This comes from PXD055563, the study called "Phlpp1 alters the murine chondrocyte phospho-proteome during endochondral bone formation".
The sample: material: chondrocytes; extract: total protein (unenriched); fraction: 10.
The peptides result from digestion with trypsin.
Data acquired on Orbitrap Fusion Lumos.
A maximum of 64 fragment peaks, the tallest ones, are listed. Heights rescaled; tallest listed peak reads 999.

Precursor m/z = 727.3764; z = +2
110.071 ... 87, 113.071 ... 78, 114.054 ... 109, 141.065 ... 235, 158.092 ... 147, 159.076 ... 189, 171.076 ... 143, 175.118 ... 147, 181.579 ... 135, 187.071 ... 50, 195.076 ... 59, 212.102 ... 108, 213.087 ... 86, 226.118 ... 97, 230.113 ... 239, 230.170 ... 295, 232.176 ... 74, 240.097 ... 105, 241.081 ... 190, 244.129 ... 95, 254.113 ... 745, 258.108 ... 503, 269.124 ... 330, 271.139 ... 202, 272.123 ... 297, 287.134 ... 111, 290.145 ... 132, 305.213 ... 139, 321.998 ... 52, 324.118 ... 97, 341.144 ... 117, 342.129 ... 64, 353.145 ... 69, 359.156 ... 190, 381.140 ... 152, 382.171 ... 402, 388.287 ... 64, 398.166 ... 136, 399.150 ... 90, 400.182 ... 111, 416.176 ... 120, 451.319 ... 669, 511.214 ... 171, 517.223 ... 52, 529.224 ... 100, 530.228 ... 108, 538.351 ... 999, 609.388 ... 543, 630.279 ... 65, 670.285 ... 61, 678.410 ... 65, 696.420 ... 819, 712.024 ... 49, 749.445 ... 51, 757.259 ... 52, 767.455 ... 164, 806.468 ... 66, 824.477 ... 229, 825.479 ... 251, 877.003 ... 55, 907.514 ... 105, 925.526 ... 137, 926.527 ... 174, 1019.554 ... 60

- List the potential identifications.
  [+42.0106]-AGTQETGASASK[+304.2071] (0.99)

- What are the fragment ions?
  451.319: y1, 538.351: y2, 609.388: y3, 696.420: y4, 767.455: y5, 824.477: y6, 925.526: y7, 114.054: b1, 171.076: b2, 272.123: b3, 400.182: b4, 529.224: b5, 678.410: y4-H2O, 749.445: y5-H2O, 806.468: y6-H2O, 907.514: y7-H2O, 254.113: b3-H2O, 382.171: b4-H2O, 511.214: b5-H2O, 244.129: a3, 141.065: internal GT-H2O, 159.076: internal GT, 212.102: internal TQ-H2O, 230.113: internal TQ, 240.097: internal QE-H2O, 258.108: internal QE, 269.124: internal GTQ-H2O, 287.134: internal GTQ, 341.144: internal TQE-H2O, 359.156: internal TQE, 416.176: internal GTQE, 305.213: intact tag

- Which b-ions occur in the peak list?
  b1, b2, b3, b4 and b5.

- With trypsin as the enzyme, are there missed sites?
  None were missed.

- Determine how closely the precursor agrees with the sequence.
  The calculated m/z is 727.3763, so the error is +0.1 ppm.